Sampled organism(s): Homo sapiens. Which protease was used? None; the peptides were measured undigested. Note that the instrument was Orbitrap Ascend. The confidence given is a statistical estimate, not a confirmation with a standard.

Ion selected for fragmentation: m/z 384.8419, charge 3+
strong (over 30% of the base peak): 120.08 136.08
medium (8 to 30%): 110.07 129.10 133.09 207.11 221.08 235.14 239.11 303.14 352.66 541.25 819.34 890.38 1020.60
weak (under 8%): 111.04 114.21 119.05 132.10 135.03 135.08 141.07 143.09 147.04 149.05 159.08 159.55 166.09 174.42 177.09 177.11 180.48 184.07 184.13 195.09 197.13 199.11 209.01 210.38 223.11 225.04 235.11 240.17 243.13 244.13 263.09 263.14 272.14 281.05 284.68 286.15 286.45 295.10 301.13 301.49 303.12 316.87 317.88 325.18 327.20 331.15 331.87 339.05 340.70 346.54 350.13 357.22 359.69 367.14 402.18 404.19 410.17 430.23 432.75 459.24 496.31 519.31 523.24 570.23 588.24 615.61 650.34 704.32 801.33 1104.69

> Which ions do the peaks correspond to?
y1 +F 166.09 | y2 +H 303.14 | y3 +T 404.19 | y4 +H 541.25 | y5 +Y 704.32 | y5(2+) 352.66 | y6 +D 819.34 | y6(2+) 410.17 | y7 +A 890.38 | b2 +VY 263.14 | y4-H2O 523.24 | y6-H2O 801.33 | a2 235.14 | int(YA-CO) 207.11 | int(YA) 235.11 | int(HT) 239.11 | int(YH) 301.13 | int(YAD) 350.13 | int(YHT) 402.18 | immonium H 110.07 | immonium F 120.08 | immonium Y 136.08

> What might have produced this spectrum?
VYADYHTHF
Conf.: confident